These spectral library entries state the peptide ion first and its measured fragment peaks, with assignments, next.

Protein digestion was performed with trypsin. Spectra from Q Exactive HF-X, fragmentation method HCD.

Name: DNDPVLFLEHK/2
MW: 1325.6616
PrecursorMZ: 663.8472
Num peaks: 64
101.073 255
129.104 63 y1-H2O+
136.077 46
141.104 52
147.115 116 y1+
169.100 71
169.136 135
183.115 48
185.058 51
185.132 55
185.168 999
187.074 103
197.131 105
200.105 42
201.126 117
212.070 49 b2-H2O+
213.054 49 b2-NH3+
213.163 612
214.122 71
229.122 140
230.081 230 b2+
240.138 51
246.185 140
266.166 47 y2-H2O+
284.176 121 y2+
310.072 48
313.193 61
315.134 658
325.155 61
328.082 90 b3-NH3+
342.207 313
343.167 42
343.206 45
345.109 143 b3+
361.212 124
386.174 53
413.221 59 y3+
425.136 57 b4-NH3+
427.237 60
428.220 264
442.164 47 b4+
442.238 45
460.282 129
491.797 173 y8++
499.258 87
526.306 135 y4+
527.294 44
559.355 56
655.348 91
656.362 44
657.374 46
673.389 368
772.470 109
786.462 224 y6+
869.460 48
885.531 76 y7+
886.514 340
957.522 73
982.586 301 y8+
985.582 236
1096.623 58
1097.614 99 y9+
1114.626 433
1213.691 46
Match confidence: high, 99%

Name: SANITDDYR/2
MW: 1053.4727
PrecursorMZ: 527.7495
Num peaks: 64
110.073 80
129.104 759
130.089 64
131.084 571 a2+
136.077 113 Y immonium
147.115 104
155.120 107
157.136 65
159.079 372 b2+
166.089 610
175.121 279 y1+
183.115 106
187.111 177
200.142 380
201.128 59
215.105 78
221.133 49
225.101 77
228.138 108
228.175 59
230.089 86
230.119 59
232.144 79
247.114 214
249.095 53
273.123 359 b3+
285.140 85
296.203 52
329.197 64
338.187 755 y2+
341.226 52
358.213 105 a4+
368.236 61
386.212 60 b4+
416.901 79
442.684 99
453.215 140 y3+
457.195 146
468.728 61
469.226 71
477.746 88
495.261 83
510.798 113
518.754 52
531.280 100
568.243 219 y4+
569.257 50
576.317 98
591.334 878
624.313 58
624.844 393
669.294 999 y5+
706.359 65
725.877 66
782.379 272 y6+
792.365 65
807.411 292
808.396 233
809.388 71
825.471 54
826.380 152
879.393 123 y7-NH3+
896.425 254 y7+
954.476 60
Match confidence: high, 99%